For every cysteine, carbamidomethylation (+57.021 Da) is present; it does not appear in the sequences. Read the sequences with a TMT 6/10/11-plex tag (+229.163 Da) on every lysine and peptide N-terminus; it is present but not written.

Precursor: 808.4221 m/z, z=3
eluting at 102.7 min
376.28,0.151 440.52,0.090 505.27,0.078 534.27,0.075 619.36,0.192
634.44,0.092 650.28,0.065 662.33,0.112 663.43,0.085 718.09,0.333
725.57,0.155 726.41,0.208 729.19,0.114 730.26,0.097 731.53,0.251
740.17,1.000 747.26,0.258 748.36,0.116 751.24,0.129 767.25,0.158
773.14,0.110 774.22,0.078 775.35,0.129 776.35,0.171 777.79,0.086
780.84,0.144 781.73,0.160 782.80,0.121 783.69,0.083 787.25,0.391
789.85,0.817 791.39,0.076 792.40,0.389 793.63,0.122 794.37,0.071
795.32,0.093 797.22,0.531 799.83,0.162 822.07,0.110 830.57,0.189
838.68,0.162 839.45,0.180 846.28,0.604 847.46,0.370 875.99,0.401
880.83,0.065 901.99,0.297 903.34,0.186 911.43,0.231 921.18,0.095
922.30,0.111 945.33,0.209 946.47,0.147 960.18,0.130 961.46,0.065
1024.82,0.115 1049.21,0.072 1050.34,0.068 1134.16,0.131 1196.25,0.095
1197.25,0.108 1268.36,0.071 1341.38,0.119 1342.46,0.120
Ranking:
  AAMFTAGSNFNHVVQNEK, probability 99%
Modifications: only the fixed ones
Formula: C101[13C]8H169N27[15N]2O31S
Calculated monoisotopic mass: 2422.2469 Da
Precursor mass error: -1.0 ppm
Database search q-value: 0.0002
Organism: Homo sapiens
Measured neutral mass: 2422.244 Da
Fragment annotation:
* 376.28 = y1 or b5^2
* 505.27 = y2
* 619.36 = y3
* 650.28 = b4
* 662.33 = b11-H2O^2
* 729.19 = y10^2 or y4-H2O
* 740.17 = b12^2
* 747.26 = y4
* 748.36 = y4+i
* 751.24 = b5
* 773.14 = y11^2
* 789.85 = b13^2
* 792.40 = y12-H2O^2
* 794.37 = a6
* 838.68 = b14^2
* 846.28 = y5
* 847.46 = y5+i
* 903.34 = b15^2
* 945.33 = y6
* 946.47 = y6+i
* 960.18 = b16^2
* 961.46 = y15^2
* 1024.82 = b17^2
* 1341.38 = b11
* 1342.46 = b11+i

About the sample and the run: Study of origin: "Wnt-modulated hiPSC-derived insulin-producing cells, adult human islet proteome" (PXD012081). organism=Homo sapiens. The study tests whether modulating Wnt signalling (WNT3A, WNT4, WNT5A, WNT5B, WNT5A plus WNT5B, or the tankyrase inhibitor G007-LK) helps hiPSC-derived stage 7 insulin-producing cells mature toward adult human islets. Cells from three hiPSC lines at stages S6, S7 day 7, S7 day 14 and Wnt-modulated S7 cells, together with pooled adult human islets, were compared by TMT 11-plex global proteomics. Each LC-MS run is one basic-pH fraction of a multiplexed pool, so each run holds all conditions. Conditions of this sample: run type: fraction series; material: hiPSC-derived pancreatic endocrine cells and adult pancreatic islets (mixed in TMT pool); extract: basic pH reversed-phase peptide fraction. Proteins were cut into peptides with trypsin. Recorded with CID fragmentation (instrument: Orbitrap Fusion). MS2 resolution: low (0.5 m/z tolerance).